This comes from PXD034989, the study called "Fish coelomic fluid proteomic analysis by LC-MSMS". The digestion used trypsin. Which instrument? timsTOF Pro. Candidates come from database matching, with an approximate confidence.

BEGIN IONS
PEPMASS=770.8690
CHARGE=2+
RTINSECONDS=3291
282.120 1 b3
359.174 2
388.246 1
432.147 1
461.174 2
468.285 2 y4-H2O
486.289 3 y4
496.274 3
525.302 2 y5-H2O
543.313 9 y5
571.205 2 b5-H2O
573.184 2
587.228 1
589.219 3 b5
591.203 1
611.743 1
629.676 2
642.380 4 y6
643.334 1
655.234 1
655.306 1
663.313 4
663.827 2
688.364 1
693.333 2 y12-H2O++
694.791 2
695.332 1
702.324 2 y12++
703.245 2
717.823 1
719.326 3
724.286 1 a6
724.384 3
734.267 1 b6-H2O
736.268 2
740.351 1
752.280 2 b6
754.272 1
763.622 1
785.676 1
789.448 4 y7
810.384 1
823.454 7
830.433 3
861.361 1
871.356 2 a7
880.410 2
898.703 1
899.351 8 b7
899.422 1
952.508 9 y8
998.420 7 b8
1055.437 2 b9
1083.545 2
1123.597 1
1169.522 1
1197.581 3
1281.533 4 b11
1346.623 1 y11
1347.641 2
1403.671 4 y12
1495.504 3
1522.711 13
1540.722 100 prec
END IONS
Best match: HGSFC[+57.0215]YFVGPEIK [99%]
Modifications: carbamidomethylation on C5; Molecular formula: C72H101N17O19S; Monoisotopic mass: 1539.7180 Da; Share of listed intensity explained: 67%; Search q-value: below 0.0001; Measured neutral mass: 1539.723 Da; Order not shown by the fragments: F4-C5, P10-E11, I12-K13